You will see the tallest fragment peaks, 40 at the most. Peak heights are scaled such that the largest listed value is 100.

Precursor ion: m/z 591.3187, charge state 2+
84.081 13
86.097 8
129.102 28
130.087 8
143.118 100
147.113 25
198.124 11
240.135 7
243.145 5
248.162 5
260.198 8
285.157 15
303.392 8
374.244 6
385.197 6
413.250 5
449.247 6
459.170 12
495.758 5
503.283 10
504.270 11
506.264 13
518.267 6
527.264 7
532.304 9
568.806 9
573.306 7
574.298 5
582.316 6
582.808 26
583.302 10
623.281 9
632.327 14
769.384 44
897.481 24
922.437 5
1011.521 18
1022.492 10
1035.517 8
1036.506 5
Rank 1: [+57.0215]-LNKHEENLK, 80%; else another sequence or form, 20%
Precursor neutral mass: 1180.623 Da
Peak identities: a1 = 143.12 | y6 = 769.38 | y1-H2O = 129.10 | prec-NH3++ = 582.81 | y1 = 147.11 | y7 = 897.48 | y8 = 1011.52 | b2 = 285.16 | y5 = 632.33 | immonium K-NH3 = 84.08 | y8++ = 506.26 | y4 = 503.28 | b4-H2O = 532.30 | y1-NH3 = 130.09 | b8 = 1035.52 | immonium L/I = 86.10 | y2 = 260.20 | b8++ = 518.27 | prec-H2O++ = 582.32 | y6++ = 385.20 | y7++ = 449.25 | y3 = 374.24 | b7 = 922.44 | b3 = 413.25 | internal NK = 243.15

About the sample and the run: The analysed material came from Homo sapiens. Conditions of this sample: material: anti-Flag immunoprecipitate from whole-cell lysate; extract: Flag affinity pull-down, SDS-PAGE gel bands. Protein digestion was performed with trypsin. Recorded with HCD fragmentation (instrument: Q Exactive HF).